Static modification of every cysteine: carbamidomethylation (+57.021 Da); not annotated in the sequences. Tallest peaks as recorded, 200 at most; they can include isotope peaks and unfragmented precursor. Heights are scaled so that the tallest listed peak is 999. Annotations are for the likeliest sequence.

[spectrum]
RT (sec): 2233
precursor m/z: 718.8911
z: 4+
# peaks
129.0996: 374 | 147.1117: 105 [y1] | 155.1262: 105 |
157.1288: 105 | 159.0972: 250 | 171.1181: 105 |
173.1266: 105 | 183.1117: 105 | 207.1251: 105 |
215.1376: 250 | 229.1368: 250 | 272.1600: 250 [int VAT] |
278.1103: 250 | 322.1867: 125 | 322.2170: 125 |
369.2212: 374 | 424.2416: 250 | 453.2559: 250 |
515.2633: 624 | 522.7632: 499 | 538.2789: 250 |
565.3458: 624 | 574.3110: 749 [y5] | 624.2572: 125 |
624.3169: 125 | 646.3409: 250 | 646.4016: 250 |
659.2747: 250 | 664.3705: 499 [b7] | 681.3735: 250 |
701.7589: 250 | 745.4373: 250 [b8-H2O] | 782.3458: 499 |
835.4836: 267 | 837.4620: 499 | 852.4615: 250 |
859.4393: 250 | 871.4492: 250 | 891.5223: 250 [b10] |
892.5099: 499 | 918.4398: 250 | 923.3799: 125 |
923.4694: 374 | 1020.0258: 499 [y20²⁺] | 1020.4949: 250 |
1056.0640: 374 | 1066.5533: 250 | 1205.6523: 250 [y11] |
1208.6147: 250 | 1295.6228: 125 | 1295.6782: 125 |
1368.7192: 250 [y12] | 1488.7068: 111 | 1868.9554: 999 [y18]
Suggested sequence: HAALVATVAGLGATLSAYSSKLTDLGQEK (good, 90%)
Modified residues: none
Molecular formula: C126H210N34O42
Explained intensity: 27%
Backbone bonds with an ion: 8 of 28
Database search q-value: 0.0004
Precursor neutral mass: 2871.535 Da
Stretches of unproven order: H1-T7, V8-A9, G12-A17, S19-D24, L25-E28

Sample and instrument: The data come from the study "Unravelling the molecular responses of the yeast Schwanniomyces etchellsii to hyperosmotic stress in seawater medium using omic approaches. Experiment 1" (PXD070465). Sample conditions: organism: Schwanniomyces etchellsii; strain: CECT 11406; material: yeast cells. Digested with trypsin. Measured on TripleTOF 6600+.